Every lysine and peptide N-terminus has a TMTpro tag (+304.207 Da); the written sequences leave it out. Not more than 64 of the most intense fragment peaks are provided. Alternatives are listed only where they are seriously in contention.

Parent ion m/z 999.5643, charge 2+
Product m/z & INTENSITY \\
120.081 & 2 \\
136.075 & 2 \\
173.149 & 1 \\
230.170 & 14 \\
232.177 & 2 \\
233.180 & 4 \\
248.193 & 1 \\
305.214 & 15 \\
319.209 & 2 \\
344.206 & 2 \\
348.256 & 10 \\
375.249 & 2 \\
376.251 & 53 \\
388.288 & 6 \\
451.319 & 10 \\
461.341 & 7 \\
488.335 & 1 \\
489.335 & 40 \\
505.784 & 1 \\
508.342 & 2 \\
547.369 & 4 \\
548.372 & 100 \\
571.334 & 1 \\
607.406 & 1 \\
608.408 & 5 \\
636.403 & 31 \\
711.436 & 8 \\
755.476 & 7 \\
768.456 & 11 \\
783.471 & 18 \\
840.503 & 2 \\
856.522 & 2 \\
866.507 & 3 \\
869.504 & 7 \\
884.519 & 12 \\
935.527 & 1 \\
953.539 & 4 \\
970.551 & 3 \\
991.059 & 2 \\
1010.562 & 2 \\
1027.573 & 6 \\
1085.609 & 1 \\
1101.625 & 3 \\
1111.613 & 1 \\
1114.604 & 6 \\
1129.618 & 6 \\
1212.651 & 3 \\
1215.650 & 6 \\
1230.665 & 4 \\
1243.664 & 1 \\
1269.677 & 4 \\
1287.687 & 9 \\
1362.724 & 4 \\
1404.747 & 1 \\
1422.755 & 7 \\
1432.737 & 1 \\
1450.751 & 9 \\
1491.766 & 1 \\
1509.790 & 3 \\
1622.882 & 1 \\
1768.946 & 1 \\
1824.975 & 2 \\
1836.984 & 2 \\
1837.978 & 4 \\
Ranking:
- AIFFTSGTTGYPK (99%)
Modified residues: only the fixed ones; Monoisotopic mass: 1997.1119 Da; Backbone bonds with an ion: 12 of 12; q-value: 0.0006; Species: Mus musculus; Observed mass: 1997.114 Da; Stretches of unproven order: none
Labelled peaks:
mz,ion
120.081,immonium F
136.075,immonium Y
305.214,tag ion
348.256,a1+
376.251,b1+
451.319,y1+
461.341,a2+
489.335,b2+
548.372,y2+
608.408,a3+
636.403,b3+
711.436,y3+
755.476,a4+
768.456,y4+
783.471,b4+
856.522,a5+
866.507,b5-H2O+
869.504,y5+
884.519,b5+
953.539,b6-H2O+
970.551,y6+
1010.562,b7-H2O+
1027.573,y7+
1101.625,a8+
1111.613,b8-H2O+
1114.604,y8+
1129.618,b8+
1212.651,b9-H2O+
1215.650,y9+
1230.665,b9+
1269.677,b10-H2O+
1287.687,b10+
1362.724,y10+
1422.755,a11+
1432.737,b11-H2O+
1450.751,b11+
1491.766,y11-H2O+
1509.790,y11+
1622.882,y12+

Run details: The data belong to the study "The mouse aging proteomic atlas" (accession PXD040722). This one is from Mus musculus. The sample: strain: C57BL/6J; genotype: wild type; mixed in run: ages 6, 15, 24 and 30 months. The enzyme used for digestion was trypsin. The measurements were made on Orbitrap Fusion Lumos.